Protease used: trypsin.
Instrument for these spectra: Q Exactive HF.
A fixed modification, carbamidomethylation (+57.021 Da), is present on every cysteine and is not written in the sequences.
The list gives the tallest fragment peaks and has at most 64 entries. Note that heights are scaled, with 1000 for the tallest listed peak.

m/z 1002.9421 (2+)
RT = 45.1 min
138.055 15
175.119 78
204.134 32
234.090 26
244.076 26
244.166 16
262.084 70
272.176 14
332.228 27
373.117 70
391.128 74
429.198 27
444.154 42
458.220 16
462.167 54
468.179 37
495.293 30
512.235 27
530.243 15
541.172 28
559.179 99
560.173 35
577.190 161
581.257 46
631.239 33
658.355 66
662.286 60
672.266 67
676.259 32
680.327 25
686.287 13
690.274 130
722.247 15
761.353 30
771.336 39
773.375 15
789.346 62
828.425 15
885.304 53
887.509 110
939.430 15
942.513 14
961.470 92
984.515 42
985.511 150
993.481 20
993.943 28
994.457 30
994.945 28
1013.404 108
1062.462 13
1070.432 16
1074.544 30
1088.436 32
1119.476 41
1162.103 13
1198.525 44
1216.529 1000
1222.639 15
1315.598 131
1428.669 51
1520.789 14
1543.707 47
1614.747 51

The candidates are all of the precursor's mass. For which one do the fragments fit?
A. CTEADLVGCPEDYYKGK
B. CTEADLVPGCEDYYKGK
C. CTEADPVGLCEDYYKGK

Answer: B
Match counts for b and y ions: 16 for A, 18 for B and 13 for C.

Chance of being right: 99%
Explained peaks: 204.134 y2, 234.090 a2, 244.076 b2-H2O, 262.084 b2, 332.228 y3, 373.117 b3-H2O, 391.128 b3, 429.198 internal-EADL, 444.154 b4-H2O, 462.167 b4, 495.293 y4, 559.179 b5-H2O, 577.190 b5, 658.355 y5, 672.266 b6-H2O, 690.274 b6, 722.247 internal-PGCEDY, 761.353 a7, 771.336 b7-H2O, 773.375 y6, 789.346 b7, 1062.462 y8, 1119.476 y9, 1198.525 y10-H2O, 1216.529 y10, 1315.598 y11, 1428.669 y12, 1543.707 y13, 1614.747 y14